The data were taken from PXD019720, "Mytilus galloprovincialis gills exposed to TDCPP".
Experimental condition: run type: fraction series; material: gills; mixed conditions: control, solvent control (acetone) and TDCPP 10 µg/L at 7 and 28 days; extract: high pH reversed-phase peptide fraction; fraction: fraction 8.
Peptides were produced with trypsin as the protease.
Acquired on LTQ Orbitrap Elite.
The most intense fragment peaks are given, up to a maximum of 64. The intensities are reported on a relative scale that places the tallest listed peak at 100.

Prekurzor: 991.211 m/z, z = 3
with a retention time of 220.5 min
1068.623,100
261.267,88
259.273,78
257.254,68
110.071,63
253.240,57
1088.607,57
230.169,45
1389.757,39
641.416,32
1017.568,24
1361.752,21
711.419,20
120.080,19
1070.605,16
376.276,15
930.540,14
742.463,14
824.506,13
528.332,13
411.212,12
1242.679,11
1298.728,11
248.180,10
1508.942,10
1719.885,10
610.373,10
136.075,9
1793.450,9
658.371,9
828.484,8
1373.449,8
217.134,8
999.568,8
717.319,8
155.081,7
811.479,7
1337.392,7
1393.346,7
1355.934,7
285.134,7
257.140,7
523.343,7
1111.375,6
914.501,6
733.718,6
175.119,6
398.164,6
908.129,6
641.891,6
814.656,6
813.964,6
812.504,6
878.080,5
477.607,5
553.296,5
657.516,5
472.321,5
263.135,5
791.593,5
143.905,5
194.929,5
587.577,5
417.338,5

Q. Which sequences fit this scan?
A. [+229.1629]-GGALLTSTSAPGFHFMVPFLTSFK[+229.1629], 99%

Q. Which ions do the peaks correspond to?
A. 110.071 = immonium H, 120.080 = immonium F, 155.081 = internal PG, 230.169 = cleaved tag, 257.140 = internal FH-CO, 285.134 = internal FH, 376.276 = y1, 523.343 = y2, 528.332 = b4, 610.373 = y3, 641.416 = b5, 711.419 = y4, 742.463 = b6, 811.479 = b7-H2O, 824.506 = y5, 930.540 = b8, 999.568 = b9-H2O, 1017.568 = b9, 1068.623 = y7, 1070.605 = b10-H2O, 1088.607 = b10, 1242.679 = b12, 1298.728 = y9, 1361.752 = a13, 1389.757 = b13